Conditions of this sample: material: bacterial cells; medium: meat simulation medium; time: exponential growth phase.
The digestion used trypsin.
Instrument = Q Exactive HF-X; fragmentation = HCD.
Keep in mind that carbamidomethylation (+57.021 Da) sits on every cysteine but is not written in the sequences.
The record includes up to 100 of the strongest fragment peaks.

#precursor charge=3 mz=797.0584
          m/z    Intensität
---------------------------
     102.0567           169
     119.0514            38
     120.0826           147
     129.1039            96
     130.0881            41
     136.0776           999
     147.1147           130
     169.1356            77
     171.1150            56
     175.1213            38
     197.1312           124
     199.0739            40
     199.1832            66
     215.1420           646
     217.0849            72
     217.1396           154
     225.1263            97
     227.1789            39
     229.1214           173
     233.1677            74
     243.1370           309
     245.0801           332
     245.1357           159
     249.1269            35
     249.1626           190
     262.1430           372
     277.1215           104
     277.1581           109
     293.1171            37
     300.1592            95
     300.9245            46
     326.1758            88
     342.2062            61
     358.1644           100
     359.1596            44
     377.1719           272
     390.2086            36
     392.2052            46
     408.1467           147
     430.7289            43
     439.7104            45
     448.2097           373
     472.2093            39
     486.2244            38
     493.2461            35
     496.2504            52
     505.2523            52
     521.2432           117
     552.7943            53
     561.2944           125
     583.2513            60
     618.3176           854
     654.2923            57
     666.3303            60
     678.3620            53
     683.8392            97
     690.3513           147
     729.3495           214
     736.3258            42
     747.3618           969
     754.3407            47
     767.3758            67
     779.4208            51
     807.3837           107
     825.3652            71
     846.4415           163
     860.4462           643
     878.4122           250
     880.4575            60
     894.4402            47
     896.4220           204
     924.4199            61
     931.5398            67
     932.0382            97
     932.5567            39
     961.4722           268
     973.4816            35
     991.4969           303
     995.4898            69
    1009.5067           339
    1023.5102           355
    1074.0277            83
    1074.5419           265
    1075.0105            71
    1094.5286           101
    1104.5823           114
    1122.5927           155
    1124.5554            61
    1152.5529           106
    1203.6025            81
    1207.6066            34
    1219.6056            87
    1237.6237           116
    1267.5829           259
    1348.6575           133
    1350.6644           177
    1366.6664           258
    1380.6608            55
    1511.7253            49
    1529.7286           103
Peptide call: ELTSEGHAALIDEYIEGLADDK
Est. probability: 0.90
Modifications: none | Formula: C103H161N25O40 | Calculated mass: 2388.1333 Da | Precursor mass error: +8.4 ppm | Intensity explained: 75% | Taxon: Carnobacterium divergens | Observed mass: 2388.153 Da
Fragment assignments: 147.1147 y1 | 262.1430 y2 | 377.1719 y3 | 448.2097 y4 | 561.2944 y5 | 618.3176 y6 | 747.3618 y7 | 860.4462 y8 | 430.7289 y8²⁺ | 1023.5102 y9 | 1152.5529 y10 | 1267.5829 y11 | 1380.6608 y12 | 1074.0277 y20²⁺ | 243.1370 b2 | 754.3407 b7 | 896.4220 b9 | 1009.5067 b10 | 505.2523 b10²⁺ | 1122.5927 b11 | 1237.6237 b12 | 1366.6664 b13 | 683.8392 b13²⁺ | 1529.7286 b14 | 129.1039 y1-H2O | 130.0881 y1-NH3 | 359.1596 y3-H2O | 729.3495 y7-H2O | 225.1263 b2-H2O | 326.1758 b3-H2O | 878.4122 b9-H2O | 439.7104 b9-H2O²⁺ | 991.4969 b10-H2O | 496.2504 b10-H2O²⁺ | 1104.5823 b11-H2O | 552.7943 b11-H2O²⁺ | 1219.6056 b12-H2O | 1348.6575 b13-H2O | 1511.7253 b14-H2O | 102.0567 a1 | 215.1420 a2 | 171.1150 internal GL | 199.0739 internal SE-H2O | 199.1832 internal LI-CO | 217.0849 internal SE | 227.1789 internal LI | 229.1214 internal ID | 245.0801 internal DE | 249.1626 internal YI-CO | 277.1581 internal YI | 293.1171 internal EY | 300.1592 internal IEG | 342.2062 internal LID | 358.1644 internal IDE | 408.1467 internal DEY | 136.0776 immonium Y
Another precursor seems to contribute: IMFEIDGVSEEVAR, charge 2, m/z 797.91; its peaks: 175.1213 y1 | 245.1357 b2 | 392.2052 b3 | 690.3513 y6 | 846.4415 y8 | 961.4722 y9 | 1203.6025 y11 | 1350.6644 y12